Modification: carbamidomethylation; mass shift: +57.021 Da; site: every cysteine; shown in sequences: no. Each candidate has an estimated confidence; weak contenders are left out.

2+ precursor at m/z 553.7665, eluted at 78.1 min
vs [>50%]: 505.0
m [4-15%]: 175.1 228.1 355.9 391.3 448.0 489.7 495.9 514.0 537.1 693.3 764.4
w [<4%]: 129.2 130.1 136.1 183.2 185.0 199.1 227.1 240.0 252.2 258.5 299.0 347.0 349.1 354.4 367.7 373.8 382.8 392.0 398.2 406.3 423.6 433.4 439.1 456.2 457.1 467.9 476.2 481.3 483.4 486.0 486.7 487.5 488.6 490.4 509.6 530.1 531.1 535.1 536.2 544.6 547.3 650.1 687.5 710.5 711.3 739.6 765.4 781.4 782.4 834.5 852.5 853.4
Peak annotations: {"y1-H2O": 129.2, "b5 or y4": 505.0}
Sequence: NSTDSPLMNK [35%] or QFDATSFYK [10%]
Another sequence also explains some of the peaks.
Observed mass: 1105.518 Da

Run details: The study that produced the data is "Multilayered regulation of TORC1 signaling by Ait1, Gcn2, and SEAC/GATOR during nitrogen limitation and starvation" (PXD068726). Origin (species): Saccharomyces cerevisiae. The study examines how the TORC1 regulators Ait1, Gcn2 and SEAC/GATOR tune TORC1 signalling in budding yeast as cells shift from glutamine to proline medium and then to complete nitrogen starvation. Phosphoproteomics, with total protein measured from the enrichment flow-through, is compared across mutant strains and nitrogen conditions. Cleaved with trypsin. Instrument | Orbitrap Fusion Lumos. Fragments were measured at unit resolution, so match them within 0.5 m/z.